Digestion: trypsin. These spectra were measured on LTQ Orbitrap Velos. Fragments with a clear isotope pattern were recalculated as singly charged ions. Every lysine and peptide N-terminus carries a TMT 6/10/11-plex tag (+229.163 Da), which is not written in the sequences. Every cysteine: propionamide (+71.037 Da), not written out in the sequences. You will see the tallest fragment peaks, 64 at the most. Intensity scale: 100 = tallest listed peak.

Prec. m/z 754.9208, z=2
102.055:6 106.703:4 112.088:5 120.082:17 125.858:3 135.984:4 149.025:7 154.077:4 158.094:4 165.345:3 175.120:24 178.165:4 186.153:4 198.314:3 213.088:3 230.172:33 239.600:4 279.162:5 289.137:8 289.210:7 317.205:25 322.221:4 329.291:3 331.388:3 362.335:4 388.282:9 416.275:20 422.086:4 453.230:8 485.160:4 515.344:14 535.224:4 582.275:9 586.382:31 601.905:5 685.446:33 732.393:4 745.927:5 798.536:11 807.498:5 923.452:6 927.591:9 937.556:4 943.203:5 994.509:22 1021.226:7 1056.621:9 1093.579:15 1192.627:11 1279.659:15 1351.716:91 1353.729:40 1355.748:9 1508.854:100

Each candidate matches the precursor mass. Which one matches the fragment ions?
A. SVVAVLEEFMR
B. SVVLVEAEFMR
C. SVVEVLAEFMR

Final answer: A, SVVAVLEEFMR. Count the b and y ions that match: 12 for A, 10 for B and 10 for C.

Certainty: near certain
Marked peaks:
102.055 E immonium
112.088 R-NH3 immonium
120.082 F immonium
158.094 y1-NH3
175.120 y1
230.172 tag ion
289.137 y2-NH3
289.210 a1
317.205 b1
388.282 a2
416.275 b2
453.230 y3
515.344 b3
582.275 y4
586.382 b4
685.446 b5
745.927 precursor-H2O++
798.536 b6
994.509 y8
1056.621 b8
1093.579 y9
1508.854 precursor